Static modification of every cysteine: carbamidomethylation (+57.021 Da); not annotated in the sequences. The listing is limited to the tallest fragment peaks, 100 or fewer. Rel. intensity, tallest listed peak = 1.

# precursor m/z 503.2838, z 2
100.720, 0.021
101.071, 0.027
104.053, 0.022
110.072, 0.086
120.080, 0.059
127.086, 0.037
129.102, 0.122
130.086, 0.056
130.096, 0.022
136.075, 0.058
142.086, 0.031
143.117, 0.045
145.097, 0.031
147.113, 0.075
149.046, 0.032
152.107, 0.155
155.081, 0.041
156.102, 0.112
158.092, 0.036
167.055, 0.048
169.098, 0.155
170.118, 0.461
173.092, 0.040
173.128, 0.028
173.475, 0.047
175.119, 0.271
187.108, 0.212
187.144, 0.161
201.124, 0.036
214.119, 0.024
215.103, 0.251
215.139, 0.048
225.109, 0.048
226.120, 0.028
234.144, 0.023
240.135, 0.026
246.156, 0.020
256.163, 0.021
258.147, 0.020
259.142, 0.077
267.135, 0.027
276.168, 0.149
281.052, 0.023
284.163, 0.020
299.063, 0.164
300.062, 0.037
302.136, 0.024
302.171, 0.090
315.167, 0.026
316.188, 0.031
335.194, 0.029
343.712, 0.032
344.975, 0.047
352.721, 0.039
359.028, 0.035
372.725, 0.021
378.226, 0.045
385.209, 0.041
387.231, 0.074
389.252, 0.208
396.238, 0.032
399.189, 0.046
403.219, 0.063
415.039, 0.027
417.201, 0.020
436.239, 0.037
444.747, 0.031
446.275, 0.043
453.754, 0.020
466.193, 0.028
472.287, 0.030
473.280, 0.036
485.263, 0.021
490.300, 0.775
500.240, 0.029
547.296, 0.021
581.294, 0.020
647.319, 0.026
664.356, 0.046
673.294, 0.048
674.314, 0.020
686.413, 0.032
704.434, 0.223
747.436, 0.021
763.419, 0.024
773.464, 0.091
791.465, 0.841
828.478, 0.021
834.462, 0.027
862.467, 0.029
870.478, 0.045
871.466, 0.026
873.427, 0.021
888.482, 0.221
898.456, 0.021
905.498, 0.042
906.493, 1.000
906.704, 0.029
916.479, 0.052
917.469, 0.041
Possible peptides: {"VDSK[hydroxyisobutyryl]TLTR": "90%"}
Modified residues: hydroxyisobutyrylation on K4
Chemical formula: C42H76N12O16
Precursor mass error: +2.8 ppm
Explained intensity: 60%
Cleavages seen: 7 of 7
Neutral mass: 1004.553 Da
Residues whose order the peaks leave open: none
Annotated peaks: 906.49 -> y7, 791.47 -> y6, 490.30 -> y4, 175.12 -> y1, 215.10 -> b2, 704.43 -> y5, 888.48 -> y7-18, 187.11 -> a2, 389.25 -> y3, 187.14 -> int. TL-28, 276.17 -> y2, 302.17 -> int. SK[hydroxyisobutyryl], 259.14 -> y2-17, 387.23 -> y6-18(2+), 403.22 -> int. SK[hydroxyisobutyryl]T, 215.14 -> int. TL, 399.19 -> int. DSK[hydroxyisobutyryl]-18, 385.21 -> int. SK[hydroxyisobutyryl]T-18, 352.72 -> y5(2+), 158.09 -> y1-17, 396.24 -> y6(2+), 343.71 -> y5-18(2+), 316.19 -> int. K[hydroxyisobutyryl]T, 444.75 -> y7-18(2+), 472.29 -> y4-18, 302.14 -> b3, 417.20 -> int. DSK[hydroxyisobutyryl], 284.16 -> int. SK[hydroxyisobutyryl]-18, 453.75 -> y7(2+)

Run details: Sample: Mus musculus. The peptides result from digestion with trypsin. Fragment spectra were generated by HCD and measured on Q Exactive Plus.